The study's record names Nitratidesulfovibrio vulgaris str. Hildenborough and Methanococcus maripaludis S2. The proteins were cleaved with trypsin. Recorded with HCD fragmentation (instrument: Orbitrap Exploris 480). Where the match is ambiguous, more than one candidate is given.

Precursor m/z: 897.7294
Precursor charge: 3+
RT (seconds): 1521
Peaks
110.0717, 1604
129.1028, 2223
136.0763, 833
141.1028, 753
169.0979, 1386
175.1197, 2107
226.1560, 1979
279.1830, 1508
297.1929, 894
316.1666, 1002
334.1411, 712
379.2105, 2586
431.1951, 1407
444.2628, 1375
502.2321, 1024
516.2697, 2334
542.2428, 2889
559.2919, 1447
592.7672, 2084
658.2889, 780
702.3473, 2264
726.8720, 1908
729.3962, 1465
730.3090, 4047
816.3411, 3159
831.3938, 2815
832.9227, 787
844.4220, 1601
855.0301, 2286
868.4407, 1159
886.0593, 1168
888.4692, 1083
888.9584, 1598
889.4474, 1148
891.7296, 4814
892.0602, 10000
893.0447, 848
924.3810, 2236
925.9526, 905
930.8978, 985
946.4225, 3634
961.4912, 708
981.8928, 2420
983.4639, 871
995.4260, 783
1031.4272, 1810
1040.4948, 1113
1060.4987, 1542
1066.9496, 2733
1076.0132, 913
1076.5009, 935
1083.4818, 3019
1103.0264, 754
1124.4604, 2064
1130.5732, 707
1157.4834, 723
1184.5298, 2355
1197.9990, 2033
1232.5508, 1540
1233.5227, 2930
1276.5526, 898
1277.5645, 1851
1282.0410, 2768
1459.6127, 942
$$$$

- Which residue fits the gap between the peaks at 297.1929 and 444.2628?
  That is a gap of 147.0699, so it matches phenylalanine (F) (residue mass 147.0684).

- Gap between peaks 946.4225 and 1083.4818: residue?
  The distance between the peaks is 137.0593, which fits the residue mass of histidine (H), 137.0589.

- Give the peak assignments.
  175.1197 -> y1; 379.2105 -> y3; 516.2697 -> y4; 702.3473 -> y5; 831.3938 -> y6; 946.4225 -> y7; 1083.4818 -> y8; 542.2428 -> y8^2+; 1184.5298 -> y9; 592.7672 -> y9^2+; 658.2889 -> y10^2+; 1459.6127 -> y12; 730.3090 -> y12^2+; 816.3411 -> y14^2+; 924.3810 -> y16^2+; 981.8928 -> y17^2+; 1031.4272 -> y18^2+; 1066.9496 -> y19^2+; 1124.4604 -> y20^2+; 1197.9990 -> y21^2+; 1233.5227 -> y22^2+; 1282.0410 -> y23^2+; 855.0301 -> y23^3+; 226.1560 -> b2; 297.1929 -> b3; 444.2628 -> b4; 559.2919 -> b5; 729.3962 -> b7; 844.4220 -> b8; 1060.4987 -> b10; 1232.5508 -> b12; 930.8978 -> b18^2+; 279.1830 -> b3-H2O; 891.7296 -> precursor-H2O^3+; 892.0602 -> precursor-NH3^3+; 141.1028 -> int PA-CO; 169.0979 -> int PA; 316.1666 -> int PAF; 334.1411 -> int AFD; 431.1951 -> int PAFD; 502.2321 -> int PAFDA; 110.0717 -> immonium H

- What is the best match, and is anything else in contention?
  KPAFDAVDTDGDGSMTHDEWHGFR (99%)